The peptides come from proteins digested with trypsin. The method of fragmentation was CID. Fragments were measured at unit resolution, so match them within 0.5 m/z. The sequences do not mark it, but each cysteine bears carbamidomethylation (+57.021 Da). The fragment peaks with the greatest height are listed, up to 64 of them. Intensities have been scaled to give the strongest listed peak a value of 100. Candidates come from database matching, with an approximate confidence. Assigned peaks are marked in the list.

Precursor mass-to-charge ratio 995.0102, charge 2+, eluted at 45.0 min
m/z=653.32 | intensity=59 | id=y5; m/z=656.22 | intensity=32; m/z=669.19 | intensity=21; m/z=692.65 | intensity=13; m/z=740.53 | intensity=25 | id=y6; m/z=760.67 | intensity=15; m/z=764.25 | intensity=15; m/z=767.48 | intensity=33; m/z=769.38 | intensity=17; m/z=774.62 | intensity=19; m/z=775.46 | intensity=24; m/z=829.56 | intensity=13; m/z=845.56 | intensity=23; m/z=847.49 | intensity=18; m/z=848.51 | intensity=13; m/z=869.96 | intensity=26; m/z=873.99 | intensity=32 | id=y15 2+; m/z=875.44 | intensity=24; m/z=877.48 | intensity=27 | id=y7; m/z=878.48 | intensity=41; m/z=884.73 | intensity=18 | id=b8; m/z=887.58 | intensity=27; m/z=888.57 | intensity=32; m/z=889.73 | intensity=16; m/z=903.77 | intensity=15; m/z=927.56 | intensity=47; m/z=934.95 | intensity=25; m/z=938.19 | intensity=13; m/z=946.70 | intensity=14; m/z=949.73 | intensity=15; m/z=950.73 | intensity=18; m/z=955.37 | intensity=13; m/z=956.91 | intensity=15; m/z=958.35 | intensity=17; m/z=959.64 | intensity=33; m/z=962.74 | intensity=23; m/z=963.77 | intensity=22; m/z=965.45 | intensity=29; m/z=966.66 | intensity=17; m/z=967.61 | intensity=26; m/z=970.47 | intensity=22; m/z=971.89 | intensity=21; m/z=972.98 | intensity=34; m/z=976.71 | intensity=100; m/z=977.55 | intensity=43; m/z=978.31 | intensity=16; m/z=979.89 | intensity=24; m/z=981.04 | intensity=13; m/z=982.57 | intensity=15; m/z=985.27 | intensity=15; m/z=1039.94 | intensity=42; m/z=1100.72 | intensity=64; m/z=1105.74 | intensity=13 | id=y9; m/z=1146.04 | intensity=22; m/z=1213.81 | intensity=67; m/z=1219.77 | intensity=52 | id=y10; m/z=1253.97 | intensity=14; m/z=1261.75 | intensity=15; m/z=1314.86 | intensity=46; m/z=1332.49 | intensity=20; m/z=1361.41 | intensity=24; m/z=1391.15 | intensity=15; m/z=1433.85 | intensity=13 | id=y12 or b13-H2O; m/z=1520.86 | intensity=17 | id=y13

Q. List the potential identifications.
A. IEILSTINVEHSDDLYK
How sure: confident
Other candidates: none close

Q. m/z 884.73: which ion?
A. The ion b8 accounts for m/z 884.73: the first 8 residues (IEILSTIN), charge 1+.

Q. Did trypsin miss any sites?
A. Missed cleavages: none.

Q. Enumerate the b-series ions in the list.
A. b8.